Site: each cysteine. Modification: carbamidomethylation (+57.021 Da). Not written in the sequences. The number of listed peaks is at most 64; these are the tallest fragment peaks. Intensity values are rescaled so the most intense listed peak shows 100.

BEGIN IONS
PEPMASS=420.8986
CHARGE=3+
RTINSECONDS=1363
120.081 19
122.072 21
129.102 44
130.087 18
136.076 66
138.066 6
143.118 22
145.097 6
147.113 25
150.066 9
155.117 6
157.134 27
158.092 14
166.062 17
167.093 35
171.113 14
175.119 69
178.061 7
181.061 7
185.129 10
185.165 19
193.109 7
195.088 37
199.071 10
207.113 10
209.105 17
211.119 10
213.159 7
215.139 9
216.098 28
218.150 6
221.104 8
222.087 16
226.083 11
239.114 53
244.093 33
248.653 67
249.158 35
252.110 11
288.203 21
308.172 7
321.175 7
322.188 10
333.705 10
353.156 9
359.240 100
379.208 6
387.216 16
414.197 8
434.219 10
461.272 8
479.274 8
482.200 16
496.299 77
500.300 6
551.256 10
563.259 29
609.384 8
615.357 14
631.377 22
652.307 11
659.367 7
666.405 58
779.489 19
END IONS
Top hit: THNEIGIHAIR - high
Formula: C54H89N19O16
Calculated monoisotopic mass: 1259.6735 Da
Precursor mass error: +0.4 ppm
Cleavages seen: 10 of 10
Observed mass: 1259.674 Da
Order taken from the database: none
Peak annotations:
m/z 359.240: y3
m/z 496.299: y4
m/z 175.119: y1
m/z 248.653: y4 2+
m/z 666.405: y6
m/z 239.114: b2
m/z 244.093: internal-NE
m/z 216.098: internal-NE-CO
m/z 157.134: internal-AI-CO
m/z 143.118: internal-IG-CO
m/z 288.203: y2
m/z 779.489: y7
m/z 209.105: internal-HA
m/z 387.216: y10 3+
m/z 482.200: b4
m/z 171.113: internal-IG
m/z 158.092: y1-NH3
m/z 652.307: b6
m/z 226.083: internal-NE-H2O
m/z 252.110: internal-HN
m/z 185.129: internal-AI
m/z 322.188: internal-IHA
m/z 211.119: a2
m/z 333.705: y6 2+
m/z 353.156: b3
m/z 609.384: y5
m/z 221.104: b2-H2O
m/z 414.197: internal-NEIG
m/z 479.274: y4-NH3
m/z 308.172: internal-GIH
m/z 379.208: internal-GIHA

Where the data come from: The sample: organism: Clostridium kluyveri-dominated enrichment culture; material: cell pellet; medium: mineral medium. The protease used was trypsin. Precursors were fragmented using HCD; instrument: Q Exactive.